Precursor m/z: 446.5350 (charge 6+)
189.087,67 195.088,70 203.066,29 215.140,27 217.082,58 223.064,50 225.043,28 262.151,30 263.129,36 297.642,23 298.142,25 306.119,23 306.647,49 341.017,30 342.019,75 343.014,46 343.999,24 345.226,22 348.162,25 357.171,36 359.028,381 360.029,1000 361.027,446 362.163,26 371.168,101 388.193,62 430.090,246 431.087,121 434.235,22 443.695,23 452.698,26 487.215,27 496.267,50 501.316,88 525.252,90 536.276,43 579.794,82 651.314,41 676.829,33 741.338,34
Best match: RSSGHSEYSDSEGHSGFSQRPHSR
Conf.: fairly confident
Alternative assignments: -
Error: -0.0 ppm | Explained intensity: 20% | Backbone bonds with an ion: 11 of 23 | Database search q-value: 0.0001 | Protein: Filaggrin-2 (FLG2, Q5D862) | Position in protein: 1799-1822 | Taxon: Homo sapiens | Order taken from the database: R1-G4, S9-E12, G13-H14, G16-F17, S18-R20, P21-H22, S23-R24
Interpreted peaks: y2 262.151 | y4 496.267 | y7++ 434.235 | y9++ 536.276 | y10++ 579.794 | y12++ 676.829 | b4 388.193 | b5 525.252 | b5++ 263.129 | b6++ 306.647 | b7 741.338 | b7++ 371.168 | b8++ 452.698 | b6-H2O++ 297.642 | b7-H2O++ 362.163 | b9-H2O++ 487.215 | prec-NH3^6 443.695

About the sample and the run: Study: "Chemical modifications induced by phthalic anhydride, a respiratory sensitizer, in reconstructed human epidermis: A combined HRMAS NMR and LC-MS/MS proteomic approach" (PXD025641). Sample organism: Homo sapiens. Recorded for this sample: material: reconstructed human epidermis; treatment: phthalic anhydride (13C). Peptides were generated by digestion with trypsin. Acquisition was done on Q Exactive HF.